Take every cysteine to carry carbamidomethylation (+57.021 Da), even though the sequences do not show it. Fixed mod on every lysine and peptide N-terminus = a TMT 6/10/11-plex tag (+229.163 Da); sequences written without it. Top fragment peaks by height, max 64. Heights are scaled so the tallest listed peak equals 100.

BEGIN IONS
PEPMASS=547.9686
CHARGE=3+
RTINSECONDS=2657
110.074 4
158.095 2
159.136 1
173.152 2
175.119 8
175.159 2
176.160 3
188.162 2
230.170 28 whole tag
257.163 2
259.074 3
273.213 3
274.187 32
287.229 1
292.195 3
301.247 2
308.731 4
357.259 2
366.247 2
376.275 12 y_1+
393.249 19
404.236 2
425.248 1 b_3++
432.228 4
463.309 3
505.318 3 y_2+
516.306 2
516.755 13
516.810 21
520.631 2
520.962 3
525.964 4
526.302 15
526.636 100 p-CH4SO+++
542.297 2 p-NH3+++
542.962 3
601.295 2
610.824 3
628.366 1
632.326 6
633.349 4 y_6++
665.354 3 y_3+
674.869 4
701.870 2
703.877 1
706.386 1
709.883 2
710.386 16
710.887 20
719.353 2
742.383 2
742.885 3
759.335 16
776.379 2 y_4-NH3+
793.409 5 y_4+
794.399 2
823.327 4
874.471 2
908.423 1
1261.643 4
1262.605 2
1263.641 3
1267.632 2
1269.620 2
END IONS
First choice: M[Oxidation]KDQCEK
Assignment confidence: 90%
PTMs: oxidation on M1 | Calculated mass: 1640.8834 Da | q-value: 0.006 | Protein: Clusterin (CLU, P25473) | Location: 294-300 | Organism: Canis lupus

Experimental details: This sample is of Canis lupus familiaris origin. Recorded for this sample: material: cerebrospinal fluid. The protein sample was treated with trypsin for digestion. Spectra from Q Exactive Plus.